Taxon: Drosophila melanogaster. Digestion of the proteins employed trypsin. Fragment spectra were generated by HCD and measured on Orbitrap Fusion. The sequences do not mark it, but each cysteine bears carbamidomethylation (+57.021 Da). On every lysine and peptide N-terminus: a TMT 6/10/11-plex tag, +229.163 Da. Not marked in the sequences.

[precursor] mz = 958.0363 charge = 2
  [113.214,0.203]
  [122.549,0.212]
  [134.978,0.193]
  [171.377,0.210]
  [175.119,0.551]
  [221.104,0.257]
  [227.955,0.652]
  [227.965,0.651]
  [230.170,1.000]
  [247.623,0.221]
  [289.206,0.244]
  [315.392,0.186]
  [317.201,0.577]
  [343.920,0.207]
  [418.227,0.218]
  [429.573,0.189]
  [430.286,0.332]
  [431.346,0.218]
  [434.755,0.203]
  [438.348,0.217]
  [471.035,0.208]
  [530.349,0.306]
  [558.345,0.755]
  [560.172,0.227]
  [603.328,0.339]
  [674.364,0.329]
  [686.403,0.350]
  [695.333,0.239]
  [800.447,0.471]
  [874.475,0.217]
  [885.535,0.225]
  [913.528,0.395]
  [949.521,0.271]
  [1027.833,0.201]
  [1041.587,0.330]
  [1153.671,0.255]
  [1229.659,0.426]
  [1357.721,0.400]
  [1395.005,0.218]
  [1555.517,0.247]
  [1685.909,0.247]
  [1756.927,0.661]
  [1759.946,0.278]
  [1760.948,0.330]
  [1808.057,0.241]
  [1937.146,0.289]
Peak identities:
175.119,y1+ +R
603.328,y5+
674.364,y6+ +A
874.475,y8+ +LS
1229.659,y11+ +NIQ
1357.721,y12+ +Q
317.201,b1+ +S
430.286,b2+ +L
558.345,b3+ +Q
686.403,b4+ +Q
800.447,b5+ +N
913.528,b6+ +I
1041.587,b7+ +Q
289.206,a1+
530.349,a3+
885.535,a6+
949.521,precursor-NH3++
230.170,cleaved tag
Shortlist:
- SLQQNIQLSAPIMSR, probability 99%
Mods: only the fixed ones | Elemental formula: C79[13C]4H144N23[15N]O25S | Calculated mass: 1914.0560 Da | Error: +1.1 ppm | Bonds covered: 10 of 14 | Source protein: DNA replication licensing factor Mcm6 (Mcm6, Q9V461) | Residues: 507-521 | Species: Drosophila melanogaster